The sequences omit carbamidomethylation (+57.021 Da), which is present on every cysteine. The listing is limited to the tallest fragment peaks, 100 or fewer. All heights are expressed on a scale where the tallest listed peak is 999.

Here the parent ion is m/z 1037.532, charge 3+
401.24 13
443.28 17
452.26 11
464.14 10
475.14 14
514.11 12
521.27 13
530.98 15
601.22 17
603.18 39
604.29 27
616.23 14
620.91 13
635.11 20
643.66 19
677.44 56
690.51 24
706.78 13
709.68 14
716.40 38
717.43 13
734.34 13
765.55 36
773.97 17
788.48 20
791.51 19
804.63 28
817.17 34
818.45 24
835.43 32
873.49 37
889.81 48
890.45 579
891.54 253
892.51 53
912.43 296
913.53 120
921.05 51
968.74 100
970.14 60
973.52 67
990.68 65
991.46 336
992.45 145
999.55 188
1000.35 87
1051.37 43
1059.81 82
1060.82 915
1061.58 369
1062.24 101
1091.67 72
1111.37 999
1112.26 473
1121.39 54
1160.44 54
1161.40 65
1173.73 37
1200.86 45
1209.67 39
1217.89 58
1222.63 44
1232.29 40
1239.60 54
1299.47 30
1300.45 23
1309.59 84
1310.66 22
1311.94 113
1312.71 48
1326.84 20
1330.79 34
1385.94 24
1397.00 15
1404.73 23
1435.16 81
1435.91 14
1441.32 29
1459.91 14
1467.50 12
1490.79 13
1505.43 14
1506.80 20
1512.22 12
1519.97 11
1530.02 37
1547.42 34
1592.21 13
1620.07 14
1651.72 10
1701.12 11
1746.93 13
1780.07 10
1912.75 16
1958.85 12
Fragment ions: 603.18 is y5; 716.40 is y6; 912.43 is y8; 999.55 is y9; 968.74 is y19++; 1060.82 is y21++; 1111.37 is y22++; 1217.89 is y24++; 1299.47 is y25++; 677.44 is b5; 890.45 is b7; 991.46 is b8; 921.05 is b17++; 873.49 is b7-NH3; 973.52 is b8-H2O; 717.43 is y6 M+1; 891.54 is b7 M+1; 913.53 is y8 M+1; 992.45 is b8 M+1; 1000.35 is y9 M+1
Match: [+43.0058]-LLDEYNVTPSPPGTVLTSALSPVICGPNR
Conf.: speculative
Close rivals: [+43.0058]-LLDEYNVTPSPPGTVLTSALSPVLCGPNR [speculative]
Leucine and isoleucine cannot be told apart here.
Neutral mass: 3109.574 Da

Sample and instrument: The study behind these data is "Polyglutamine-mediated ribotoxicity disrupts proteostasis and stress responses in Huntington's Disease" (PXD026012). Organisms in this study: Homo sapiens and Mus musculus. Polysome or detergent-resistant aggregate proteins precipitated with methanol-chloroform, reduced, alkylated and trypsin digested in urea. Peptides were separated by nanoLC on a C18 EASY-Spray column and analysed by data-dependent MS/MS on a Q Exactive Plus or Orbitrap Elite. Experimental condition: method: CID, ion trap MS/MS peak list (MaxQuant). Enzyme: trypsin. Fragments were measured at unit resolution, so match them within 0.5 m/z.